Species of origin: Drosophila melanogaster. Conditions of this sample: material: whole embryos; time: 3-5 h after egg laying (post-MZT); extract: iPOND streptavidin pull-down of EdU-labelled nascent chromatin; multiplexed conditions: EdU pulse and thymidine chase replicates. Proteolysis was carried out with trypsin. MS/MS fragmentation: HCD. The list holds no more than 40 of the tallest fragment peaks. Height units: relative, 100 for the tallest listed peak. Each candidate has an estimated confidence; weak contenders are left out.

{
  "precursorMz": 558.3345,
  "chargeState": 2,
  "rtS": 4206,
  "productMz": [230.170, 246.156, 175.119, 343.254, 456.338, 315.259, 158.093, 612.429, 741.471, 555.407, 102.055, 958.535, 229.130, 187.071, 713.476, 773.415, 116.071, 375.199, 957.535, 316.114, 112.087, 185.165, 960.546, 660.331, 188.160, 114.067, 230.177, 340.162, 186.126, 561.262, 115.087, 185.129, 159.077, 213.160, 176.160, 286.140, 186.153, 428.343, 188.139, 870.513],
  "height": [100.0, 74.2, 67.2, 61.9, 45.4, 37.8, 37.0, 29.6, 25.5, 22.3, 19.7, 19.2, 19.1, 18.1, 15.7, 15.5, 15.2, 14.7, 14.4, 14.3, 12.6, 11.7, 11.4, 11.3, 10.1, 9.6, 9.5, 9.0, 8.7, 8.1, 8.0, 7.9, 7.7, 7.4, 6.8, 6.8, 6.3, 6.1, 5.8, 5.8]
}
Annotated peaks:
175.12,y1 +R
246.16,y2 +A
375.20,y3 +E
561.26,y5 +GE
660.33,y6 +V
773.42,y7 +L
343.25,b1 +[TMT6plex]-L
456.34,b2 +L
555.41,b3 +V
612.43,b4 +G
741.47,b5 +E
870.51,b6 +E
158.09,y1-NH3
229.13,y2-NH3
315.26,a1
428.34,a2
713.48,a5
159.08,int GE-CO
185.17,int LV-CO
187.07,int GE
213.16,int LV
286.14,int VGE
316.11,int GEE
102.06,Imm-E
112.09,Imm-R-NH3
230.17,cleaved tag
Shortlist:
1) [TMT6plex]-LLVGEEAR (0.99)
Mods: a TMT 6/10/11-plex tag on the N-terminus; Elemental formula: C46[13C]4H87N12[15N]O15; Calculated monoisotopic mass: 1114.6549 Da; Mass error: -0.4 ppm; Order not shown by the fragments: none